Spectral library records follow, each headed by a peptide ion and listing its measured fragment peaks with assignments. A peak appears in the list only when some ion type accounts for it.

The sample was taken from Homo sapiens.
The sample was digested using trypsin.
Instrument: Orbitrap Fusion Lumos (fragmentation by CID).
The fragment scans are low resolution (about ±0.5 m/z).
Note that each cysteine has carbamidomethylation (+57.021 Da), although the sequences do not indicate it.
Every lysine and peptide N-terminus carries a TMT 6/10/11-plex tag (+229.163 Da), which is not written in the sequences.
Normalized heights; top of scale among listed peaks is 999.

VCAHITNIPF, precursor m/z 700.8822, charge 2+
263.1 119 y2+
376.2 13 y3+
504.3 87 b7-H2O++
513.2 280 b7++
569.8 999 b8++
618.4 33 b9++
810.4 53 b5+
911.5 16 b6+
1025.6 21 b7+
1138.6 332 b8+
1139.7 14 b8+ isotope
Conf.: firm, 99%